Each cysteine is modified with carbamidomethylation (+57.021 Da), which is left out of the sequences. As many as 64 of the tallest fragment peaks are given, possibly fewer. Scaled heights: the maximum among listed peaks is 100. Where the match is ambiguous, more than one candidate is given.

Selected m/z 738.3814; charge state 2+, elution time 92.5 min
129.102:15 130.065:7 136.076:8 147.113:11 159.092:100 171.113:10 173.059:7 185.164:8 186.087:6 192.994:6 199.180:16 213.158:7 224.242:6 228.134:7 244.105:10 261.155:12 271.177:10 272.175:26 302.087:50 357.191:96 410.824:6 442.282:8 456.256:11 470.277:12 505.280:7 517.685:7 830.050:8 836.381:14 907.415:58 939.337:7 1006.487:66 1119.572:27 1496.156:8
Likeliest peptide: LGWIVADESMINK
Confidence: very high, 99%
PTMs: none; Theoretical neutral mass: 1474.7490 Da; Precursor mass error: -0.5 ppm; Explained intensity: 71%; Protein match: Aminotransferase (BSQ49_05890, A0A3Q8C9J7); Location: 244-256; Neutral mass: 1474.748 Da
Peaks accounted for: {"159.092": "Imm-W", "357.191": "b3", "1006.487": "y9", "907.415": "y8", "1119.572": "y10", "129.102": "y1-H2O", "836.381": "y7", "261.155": "y2", "470.277": "b4", "147.113": "y1", "171.113": "b2", "244.105": "int(GW)", "442.282": "a4", "185.164": "int(IV-CO)", "505.280": "y4", "228.134": "int(IN)", "213.158": "int(IV)"}

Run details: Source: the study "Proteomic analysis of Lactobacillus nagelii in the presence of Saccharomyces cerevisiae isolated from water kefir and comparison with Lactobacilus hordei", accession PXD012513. Conditions of this sample: organism: Liquorilactobacillus hordei; strain: TMW 1.1822; material: whole culture cells; treatment: none (single culture); time: 10 hour; medium: water kefir medium. Digestion of the proteins employed trypsin. Acquisition: HCD on Q Exactive HF.